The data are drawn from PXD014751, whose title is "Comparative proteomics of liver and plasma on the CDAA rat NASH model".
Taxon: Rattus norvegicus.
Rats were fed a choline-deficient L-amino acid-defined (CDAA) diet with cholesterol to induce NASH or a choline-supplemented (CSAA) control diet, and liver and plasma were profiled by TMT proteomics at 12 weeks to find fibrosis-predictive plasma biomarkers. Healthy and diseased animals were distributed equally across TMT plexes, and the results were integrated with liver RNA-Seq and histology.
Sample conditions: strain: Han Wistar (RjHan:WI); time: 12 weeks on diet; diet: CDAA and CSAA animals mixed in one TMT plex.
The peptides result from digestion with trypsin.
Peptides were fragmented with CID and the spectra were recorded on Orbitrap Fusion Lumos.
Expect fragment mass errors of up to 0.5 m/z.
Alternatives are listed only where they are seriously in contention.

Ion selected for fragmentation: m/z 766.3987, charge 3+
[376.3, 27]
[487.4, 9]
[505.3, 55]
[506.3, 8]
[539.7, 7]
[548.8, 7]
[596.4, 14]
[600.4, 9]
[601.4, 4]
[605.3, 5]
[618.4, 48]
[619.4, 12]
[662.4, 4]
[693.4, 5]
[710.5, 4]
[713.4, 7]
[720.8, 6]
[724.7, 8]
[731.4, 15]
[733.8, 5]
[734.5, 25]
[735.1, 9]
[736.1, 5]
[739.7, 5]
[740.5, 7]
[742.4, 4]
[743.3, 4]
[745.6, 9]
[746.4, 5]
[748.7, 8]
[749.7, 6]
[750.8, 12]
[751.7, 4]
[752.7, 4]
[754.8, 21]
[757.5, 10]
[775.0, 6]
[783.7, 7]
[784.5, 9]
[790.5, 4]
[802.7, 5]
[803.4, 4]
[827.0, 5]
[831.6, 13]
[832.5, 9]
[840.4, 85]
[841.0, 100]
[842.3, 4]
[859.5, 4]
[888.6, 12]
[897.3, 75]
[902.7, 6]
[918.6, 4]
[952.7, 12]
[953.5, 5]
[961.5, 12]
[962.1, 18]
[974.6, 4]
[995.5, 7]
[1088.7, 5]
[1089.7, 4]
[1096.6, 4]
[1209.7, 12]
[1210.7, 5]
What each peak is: 376.3 -> y1, 487.4 -> y2-H2O or b2-H2O, 505.3 -> y2 or b2, 539.7 -> b7-H2O++, 548.8 -> b7++, 596.4 -> b8-H2O++, 600.4 -> y3-H2O, 605.3 -> b8++, 618.4 -> y3, 619.4 -> y3 13C, 662.4 -> b9++, 731.4 -> y4, 831.6 -> b12-H2O++, 840.4 -> b12++, 859.5 -> y5, 897.3 -> y13++ or b13++, 952.7 -> b14-H2O++, 961.5 -> b14++ or y14-H2O++, 974.6 -> y6, 995.5 -> b6, 1088.7 -> y7, 1089.7 -> y7 13C, 1096.6 -> b7, 1209.7 -> b8, 1210.7 -> b8 13C
Interpretation: (tmt)-QFDC(cam)TNTLNDQLLEK(tmt)
Estimated confidence: 99%
Modifications: a TMT 6/10/11-plex tag on the N-terminus, carbamidomethylation on C4 and a TMT 6/10/11-plex tag on K15
Precursor error: -1.4 ppm
Share of listed intensity explained: 54%
Backbone bonds with an ion: 8 of 14